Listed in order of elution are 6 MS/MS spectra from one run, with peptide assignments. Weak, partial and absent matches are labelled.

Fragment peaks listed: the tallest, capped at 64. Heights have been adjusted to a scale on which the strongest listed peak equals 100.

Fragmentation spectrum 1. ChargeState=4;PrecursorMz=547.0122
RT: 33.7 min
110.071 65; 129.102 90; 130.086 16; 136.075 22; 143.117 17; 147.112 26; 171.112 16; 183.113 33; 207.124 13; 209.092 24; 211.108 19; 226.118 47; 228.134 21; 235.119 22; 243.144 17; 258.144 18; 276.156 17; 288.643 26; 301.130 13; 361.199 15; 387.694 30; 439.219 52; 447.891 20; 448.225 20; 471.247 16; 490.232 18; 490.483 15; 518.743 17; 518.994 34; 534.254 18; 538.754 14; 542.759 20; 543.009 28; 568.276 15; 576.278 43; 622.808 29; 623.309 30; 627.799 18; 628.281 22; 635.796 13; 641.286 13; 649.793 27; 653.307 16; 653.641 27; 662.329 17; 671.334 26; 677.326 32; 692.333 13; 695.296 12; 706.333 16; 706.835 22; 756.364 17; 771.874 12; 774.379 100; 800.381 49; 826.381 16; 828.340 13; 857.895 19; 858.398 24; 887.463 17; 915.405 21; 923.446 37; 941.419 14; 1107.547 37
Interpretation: LNKDN[+0.9840]GSNPHGYLPTHYEK
How sure: confident
Could also be: none
PTMs: deamidation on N5; Calculated monoisotopic mass: 2184.0236 Da; Error: -1.8 ppm; Explained intensity: 77%; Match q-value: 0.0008
Fragment matches: {"y1": 147.112, "y2": 276.156, "y3": 439.219, "y4": 576.278, "y4²⁺": 288.643, "y5": 677.326, "y6": 774.379, "y6²⁺": 387.694, "y7": 887.463, "y9": 1107.547, "y10²⁺": 622.808, "y11²⁺": 671.334, "y11³⁺": 447.891, "y13²⁺": 771.874, "y14²⁺": 800.381, "y15²⁺": 857.895, "y16²⁺": 915.405, "y17³⁺": 653.307, "y17⁴⁺": 490.232, "y18⁴⁺": 518.743, "b2": 228.134, "b12²⁺": 649.793, "b13²⁺": 706.333, "y1-H2O": 129.102, "y1-NH3": 130.086, "y2-H2O": 258.144, "y6-H2O": 756.364, "y11-H2O²⁺": 662.329, "b2-NH3": 211.108, "b5-H2O": 568.276, "prec-NH3⁴⁺": 542.759, "PH-CO internal": 207.124, "PH internal": 235.119, "NK internal": 243.144, "HY internal": 301.130, "imm. H": 110.071, "imm. Y": 136.075, "y11³⁺ 13C": 448.225, "y17⁴⁺ 13C": 490.483, "y18⁴⁺ 13C": 518.994, "prec-NH3⁴⁺ 13C": 543.009, "y10²⁺ 13C": 623.309, "y17³⁺ 13C": 653.641, "b13²⁺ 13C": 706.835, "y15²⁺ 13C": 858.398}

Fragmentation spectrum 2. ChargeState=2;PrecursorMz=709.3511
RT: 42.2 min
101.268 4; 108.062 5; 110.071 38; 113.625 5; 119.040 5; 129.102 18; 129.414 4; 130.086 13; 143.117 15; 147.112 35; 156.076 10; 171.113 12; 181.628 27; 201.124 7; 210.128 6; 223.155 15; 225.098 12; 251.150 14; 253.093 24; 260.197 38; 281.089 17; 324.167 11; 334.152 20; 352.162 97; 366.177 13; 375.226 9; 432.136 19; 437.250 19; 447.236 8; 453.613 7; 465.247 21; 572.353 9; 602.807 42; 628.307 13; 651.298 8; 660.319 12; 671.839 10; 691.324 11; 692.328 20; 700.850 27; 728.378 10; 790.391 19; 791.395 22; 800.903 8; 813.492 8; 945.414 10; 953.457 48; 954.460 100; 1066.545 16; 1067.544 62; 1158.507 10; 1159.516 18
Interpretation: VN[+0.9840]HIYVNSDDIK
How sure: fairly confident
Could also be: none
PTMs: deamidation on N2; Calculated monoisotopic mass: 1416.6885 Da; Error: -0.6 ppm; Explained intensity: 56%; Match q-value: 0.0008
Fragment matches: {"y1": 147.112, "y2": 260.197, "y3": 375.226, "y6": 691.324, "y7": 790.391, "y8": 953.457, "y9": 1066.545, "b3": 352.162, "b4": 465.247, "b5": 628.307, "b10": 1158.507, "y1-H2O": 129.102, "y1-NH3": 130.086, "y11-NH3²⁺": 651.298, "b3-H2O": 334.152, "b4-H2O": 447.236, "a3": 324.167, "a4": 437.250, "prec-NH3²⁺": 700.850, "HI-CO internal": 223.155, "N[+0.9840]H-CO internal": 225.098, "HI internal": 251.150, "N[+0.9840]H internal": 253.093, "N[+0.9840]HI internal": 366.177, "NSDD internal": 432.136, "imm. H": 110.071}

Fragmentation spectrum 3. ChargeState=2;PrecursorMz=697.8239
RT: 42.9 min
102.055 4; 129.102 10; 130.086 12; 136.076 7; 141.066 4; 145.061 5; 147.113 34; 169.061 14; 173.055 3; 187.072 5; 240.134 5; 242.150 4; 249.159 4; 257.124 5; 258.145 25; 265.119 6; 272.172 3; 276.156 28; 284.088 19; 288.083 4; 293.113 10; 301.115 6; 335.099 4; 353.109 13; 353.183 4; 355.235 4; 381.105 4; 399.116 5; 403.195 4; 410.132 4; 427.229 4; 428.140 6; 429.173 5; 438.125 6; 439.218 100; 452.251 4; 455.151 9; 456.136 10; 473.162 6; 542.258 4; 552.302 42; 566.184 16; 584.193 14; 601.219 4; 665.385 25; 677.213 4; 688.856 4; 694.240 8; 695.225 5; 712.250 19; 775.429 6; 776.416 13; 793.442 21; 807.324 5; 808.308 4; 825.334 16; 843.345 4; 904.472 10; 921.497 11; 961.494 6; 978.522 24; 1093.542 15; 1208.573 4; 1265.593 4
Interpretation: EGDN[+0.9840]GQQLIYEK
How sure: confident
Could also be: none
PTMs: deamidation on N4; Calculated monoisotopic mass: 1393.6361 Da; Error: -2.1 ppm; Explained intensity: 81%; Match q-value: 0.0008
Fragment matches: {"y1": 147.113, "y2": 276.156, "y3": 439.218, "y4": 552.302, "y5": 665.385, "y6": 793.442, "y7": 921.497, "y8": 978.522, "y9": 1093.542, "y10": 1208.573, "y11": 1265.593, "b2": 187.072, "b8": 843.345, "y1-H2O": 129.102, "y1-NH3": 130.086, "y2-H2O": 258.145, "y6-H2O": 775.429, "y6-NH3": 776.416, "y7-NH3": 904.472, "y7-H2O²⁺": 452.251, "y8-NH3": 961.494, "b2-H2O": 169.061, "b3-H2O": 284.088, "b4-H2O": 399.116, "b5-H2O": 456.136, "b6-H2O": 584.193, "b7-H2O": 712.250, "b8-H2O": 825.334, "a1": 102.055, "GD-CO internal": 145.061, "GD internal": 173.055, "QL internal": 242.150, "QQ internal": 257.124, "YE-CO internal": 265.119, "GDN[+0.9840] internal": 288.083, "YE internal": 293.113, "N[+0.9840]GQ internal": 301.115, "QLI internal": 355.235, "GQQL internal": 427.229, "N[+0.9840]GQQ internal": 429.173, "imm. Y": 136.076}

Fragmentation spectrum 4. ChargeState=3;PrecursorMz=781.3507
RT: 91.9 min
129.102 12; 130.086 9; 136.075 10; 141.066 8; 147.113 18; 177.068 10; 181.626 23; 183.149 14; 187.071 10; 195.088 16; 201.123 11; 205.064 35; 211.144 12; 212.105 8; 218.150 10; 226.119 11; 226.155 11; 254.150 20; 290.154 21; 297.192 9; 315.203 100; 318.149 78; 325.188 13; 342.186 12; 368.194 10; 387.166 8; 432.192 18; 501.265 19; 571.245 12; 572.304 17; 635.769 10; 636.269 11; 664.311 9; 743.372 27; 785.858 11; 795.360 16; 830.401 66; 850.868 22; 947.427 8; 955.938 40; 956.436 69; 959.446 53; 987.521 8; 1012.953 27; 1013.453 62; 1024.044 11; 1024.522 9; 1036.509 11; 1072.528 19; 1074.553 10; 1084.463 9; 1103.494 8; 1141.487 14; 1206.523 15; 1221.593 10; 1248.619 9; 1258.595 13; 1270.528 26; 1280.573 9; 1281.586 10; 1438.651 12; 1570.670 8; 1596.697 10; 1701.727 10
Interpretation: unassigned

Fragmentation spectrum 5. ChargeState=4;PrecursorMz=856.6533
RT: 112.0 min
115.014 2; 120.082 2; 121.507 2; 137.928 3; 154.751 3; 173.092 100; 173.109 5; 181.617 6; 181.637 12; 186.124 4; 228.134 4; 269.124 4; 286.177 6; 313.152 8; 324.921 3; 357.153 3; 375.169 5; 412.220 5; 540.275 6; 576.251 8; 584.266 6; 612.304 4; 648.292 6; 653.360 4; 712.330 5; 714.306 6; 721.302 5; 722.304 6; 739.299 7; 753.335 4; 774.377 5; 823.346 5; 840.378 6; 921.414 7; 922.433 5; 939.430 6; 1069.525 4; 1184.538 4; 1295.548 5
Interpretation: MGGTTQYTVNNQMVNATLM[+15.9949]NIADNPTNVQLPG
How sure: doubtful
Could also be: MGGTTQYTVNNQM[+15.9949]VNATLMNIADNPTNVQLPG [doubtful]
Fragment matches for the leading candidate: {"y2": 173.092, "y3": 286.177, "b6": 576.251, "b7": 739.299, "b9": 939.430, "b12": 1295.548, "b7-H2O": 721.302, "b9-H2O": 921.414, "NI internal": 228.134, "NPT internal": 313.152, "NNQ internal": 357.153, "LM[+15.9949]N internal": 375.169, "PTNV internal": 412.220, "PTNVQ internal": 540.275, "PTNVQL internal": 653.360}

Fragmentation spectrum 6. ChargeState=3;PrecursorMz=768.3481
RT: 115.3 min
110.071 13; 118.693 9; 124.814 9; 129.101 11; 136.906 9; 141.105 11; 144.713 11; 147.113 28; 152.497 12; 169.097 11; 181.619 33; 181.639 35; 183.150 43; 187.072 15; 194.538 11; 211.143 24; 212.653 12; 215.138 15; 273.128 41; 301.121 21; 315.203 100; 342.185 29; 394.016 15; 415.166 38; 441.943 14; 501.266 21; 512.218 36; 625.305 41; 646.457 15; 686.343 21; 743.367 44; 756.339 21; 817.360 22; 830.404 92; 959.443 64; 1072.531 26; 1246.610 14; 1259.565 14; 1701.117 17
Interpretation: M[+15.9949]GIN[-17.0265]PIMMSAGELESGNAGEPAK
How sure: tentative
Could also be: none
Fragment matches: {"y1": 147.113, "y3": 315.203, "y5": 501.266, "y7": 686.343, "y8": 743.367, "y9": 830.404, "y10": 959.443, "y11": 1072.531, "b4": 415.166, "b5": 512.218, "b6": 625.305, "b7": 756.339, "y1-H2O": 129.101, "PA internal": 169.097, "PI-CO internal": 183.150, "GE internal": 187.072, "PI internal": 211.143, "PIM internal": 342.185}

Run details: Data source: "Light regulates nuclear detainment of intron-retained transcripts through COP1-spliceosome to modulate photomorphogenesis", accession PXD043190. In terms of species, the sample is from Arabidopsis thaliana. Sample details: genotype: DCS3 overexpression (HA tag); treatment: immunoprecipitation bait DCS3 (HA tag). Proteins were subjected to digestion with trypsin. Spectra were recorded on Orbitrap Fusion using HCD fragmentation.